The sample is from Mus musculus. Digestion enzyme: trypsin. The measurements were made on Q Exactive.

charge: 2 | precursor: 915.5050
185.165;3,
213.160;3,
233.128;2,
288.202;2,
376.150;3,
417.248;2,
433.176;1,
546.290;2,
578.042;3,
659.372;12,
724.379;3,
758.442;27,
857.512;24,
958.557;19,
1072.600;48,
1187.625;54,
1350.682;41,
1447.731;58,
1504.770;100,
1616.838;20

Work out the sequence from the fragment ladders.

The precursor m/z of 915.5050 at charge 2+ translates to a neutral mass of 1828.995 Da.

The y-ion series, read from the C-terminus, with a start of 19.018 (water plus a proton):
y2 288.202: +269.184 = a gap that could be L/I + R
y3 417.248: +129.046 = E
y4 546.290: +129.042 = E
y5 659.372: +113.082 = L/I
y6 758.442: +99.070 = V
y7 857.512: +99.070 = V
y8 958.557: +101.045 = T
y9 1072.600: +114.043 = N
y10 1187.625: +115.025 = D
y11 1350.682: +163.057 = Y
y12 1447.731: +97.049 = P
y13 1504.770: +57.039 = G
Mass difference, last y ion to MH+: 325.23 = unidentified residues

Together the steps give [325.23]GPYDNTVVLEE[269.184], with each open stretch written as its mass. Mass does not tell L from I, so L stands for either.

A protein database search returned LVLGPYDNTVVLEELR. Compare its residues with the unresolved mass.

325.23 = LVL (calculated 325.237)
269.184 = LR (calculated 269.185)
Whole peptide: calculated 1828.993 Da, measured 1828.995.

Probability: 99%
Matched peaks:
y13 1504.770
y12 1447.731
y10 1187.625
y9 1072.600
y11 1350.682
y6 758.442
y7 857.512
y8 958.557
y5 659.372
b2 213.160
a2 185.165
y12^2 724.379
internal-PYD 376.150
y3 417.248
y4 546.290
y2 288.202